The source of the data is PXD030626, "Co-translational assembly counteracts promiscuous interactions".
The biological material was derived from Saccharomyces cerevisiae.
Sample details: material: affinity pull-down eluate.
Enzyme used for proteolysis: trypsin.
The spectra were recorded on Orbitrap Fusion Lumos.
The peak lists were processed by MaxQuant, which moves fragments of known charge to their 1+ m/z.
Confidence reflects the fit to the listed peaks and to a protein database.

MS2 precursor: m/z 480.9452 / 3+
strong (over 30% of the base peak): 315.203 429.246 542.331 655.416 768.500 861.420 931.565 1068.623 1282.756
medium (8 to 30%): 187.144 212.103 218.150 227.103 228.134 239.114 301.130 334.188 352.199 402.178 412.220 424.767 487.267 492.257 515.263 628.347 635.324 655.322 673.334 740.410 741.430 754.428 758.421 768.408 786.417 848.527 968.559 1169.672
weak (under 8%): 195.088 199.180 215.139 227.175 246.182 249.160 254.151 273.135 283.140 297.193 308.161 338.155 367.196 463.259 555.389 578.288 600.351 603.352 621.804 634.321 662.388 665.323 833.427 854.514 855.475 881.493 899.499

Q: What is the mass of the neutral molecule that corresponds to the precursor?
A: That works out to 1439.814 Da: (m/z − 1.00728) × 3.

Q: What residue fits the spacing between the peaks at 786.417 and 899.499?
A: Taking the difference yields 113.082, in agreement with leucine or isoleucine (L/I), residue mass 113.084.

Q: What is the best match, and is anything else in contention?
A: GTLTHYLILNPAK [0.99]

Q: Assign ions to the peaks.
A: 187.144 -> internal-TL-CO; 199.180 -> internal-LI-CO; 212.103 -> internal-NP; 215.139 -> internal-TL; 218.150 -> y2; 227.175 -> internal-LI; 228.134 -> internal-LN; 239.114 -> internal-TH; 254.151 -> b3-H2O; 273.135 -> internal-HY-CO; 283.140 -> internal-NPA; 297.193 -> y3-H2O; 301.130 -> internal-HY; 315.203 -> y3; 334.188 -> internal-LTH-H2O; 352.199 -> internal-LTH; 402.178 -> internal-THY; 412.220 -> y4-NH3; 429.246 -> y4; 492.257 -> b5-H2O; 515.263 -> internal-LTHY; 542.331 -> y5; 655.322 -> b6-H2O; 655.416 -> y6; 673.334 -> b6; 758.421 -> a7; 768.408 -> b7-H2O; 768.500 -> y7; 786.417 -> b7; 881.493 -> b8-H2O; 899.499 -> b8; 931.565 -> y8; 1068.623 -> y9; 1169.672 -> y10; 1282.756 -> y11

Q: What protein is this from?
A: Protein YIM1 (YIM1, P28625), residues 107 to 119.

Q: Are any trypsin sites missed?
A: There are none.